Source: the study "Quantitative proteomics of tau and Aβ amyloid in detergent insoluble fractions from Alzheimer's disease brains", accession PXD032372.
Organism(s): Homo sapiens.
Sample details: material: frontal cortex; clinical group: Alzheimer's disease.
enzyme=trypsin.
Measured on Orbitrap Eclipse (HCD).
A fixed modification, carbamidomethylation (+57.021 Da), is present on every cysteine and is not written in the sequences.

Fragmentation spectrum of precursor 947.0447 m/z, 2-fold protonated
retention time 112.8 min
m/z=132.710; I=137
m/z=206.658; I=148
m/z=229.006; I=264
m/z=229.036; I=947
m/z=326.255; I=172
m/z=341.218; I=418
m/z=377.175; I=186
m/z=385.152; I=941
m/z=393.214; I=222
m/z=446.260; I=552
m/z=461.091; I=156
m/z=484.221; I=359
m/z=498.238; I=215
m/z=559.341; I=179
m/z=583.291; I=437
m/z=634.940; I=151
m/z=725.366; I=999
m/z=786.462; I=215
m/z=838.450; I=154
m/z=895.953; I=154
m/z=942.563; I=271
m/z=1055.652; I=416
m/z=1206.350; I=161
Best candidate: CQ(-17.03)LLNLLLGVQVLPTTK
ID confidence: 0.70
Assigned peaks:
m/z=132.710; I=137; label=unknown
m/z=206.658; I=148; label=unknown
m/z=229.006; I=264; label=unknown
m/z=229.036; I=947; label=unknown
m/z=326.255; I=172; label=unknown
m/z=341.218; I=418; label=int LLN
m/z=377.175; I=186; label=unknown
m/z=385.152; I=941; label=b3
m/z=393.214; I=222; label=unknown
m/z=446.260; I=552; label=y4
m/z=461.091; I=156; label=unknown
m/z=484.221; I=359; label=unknown
m/z=498.238; I=215; label=b4
m/z=559.341; I=179; label=y5
m/z=583.291; I=437; label=unknown
m/z=634.940; I=151; label=unknown
m/z=725.366; I=999; label=b6
m/z=786.462; I=215; label=unknown
m/z=838.450; I=154; label=b7
m/z=895.953; I=154; label=unknown
m/z=942.563; I=271; label=y9
m/z=1055.652; I=416; label=y10
m/z=1206.350; I=161; label=unknown